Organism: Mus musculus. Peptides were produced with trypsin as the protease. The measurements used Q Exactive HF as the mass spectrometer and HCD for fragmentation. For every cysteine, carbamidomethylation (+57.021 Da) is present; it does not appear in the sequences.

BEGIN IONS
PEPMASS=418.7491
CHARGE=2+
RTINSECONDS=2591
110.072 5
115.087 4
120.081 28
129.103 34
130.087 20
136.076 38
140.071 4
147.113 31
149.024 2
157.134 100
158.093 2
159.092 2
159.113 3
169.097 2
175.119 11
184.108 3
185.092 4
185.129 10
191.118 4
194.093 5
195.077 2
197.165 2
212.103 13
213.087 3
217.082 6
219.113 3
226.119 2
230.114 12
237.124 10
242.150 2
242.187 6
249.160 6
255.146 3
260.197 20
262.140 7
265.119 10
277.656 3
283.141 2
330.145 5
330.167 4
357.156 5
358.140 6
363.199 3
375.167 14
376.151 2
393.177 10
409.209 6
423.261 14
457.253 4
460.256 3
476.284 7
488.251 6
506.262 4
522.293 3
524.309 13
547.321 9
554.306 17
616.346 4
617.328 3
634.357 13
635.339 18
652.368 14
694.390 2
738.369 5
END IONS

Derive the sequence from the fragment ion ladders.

For the precursor at m/z 418.7491 in charge state 2+, the neutral mass is 835.484 Da.

y series, C-terminal end first, starting from the mass of water plus a proton (19.018):
y1 147.113: +128.095 = K
y2 260.197: +113.084 = L/I
y3 423.261: +163.064 = Y
y4 524.309: +101.048 = T
y5 652.368: +128.059 = Q
Delta mass, final y ion to intact peptide (MH+): 184.12 = maybe A + L/I; order not shown

That gives <gap 184.12>QTYLK; these steps do not settle the rest. Leu and Ile weigh the same, so both are written L.

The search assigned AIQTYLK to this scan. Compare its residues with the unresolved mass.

AI weighs 184.121, for the gap of 184.12.
The peptide's calculated mass is 835.480 Da.

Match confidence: secure, 99%
Marked peaks:
* 157.134 = a2
* 136.076 = immonium Y
* 129.103 = y1-H2O
* 147.113 = y1
* 260.197 = y2
* 130.087 = y1-NH3
* 635.339 = y5-NH3
* 423.261 = y3
* 652.368 = y5
* 375.167 = internal QTY-H2O
* 212.103 = internal QT-H2O
* 634.357 = y5-H2O
* 524.309 = y4
* 230.114 = internal QT
* 393.177 = internal QTY
* 237.124 = internal TY-CO
* 265.119 = internal TY
* 185.129 = b2
* 242.187 = y2-H2O
* 506.262 = internal IQTY
* 242.150 = internal IQ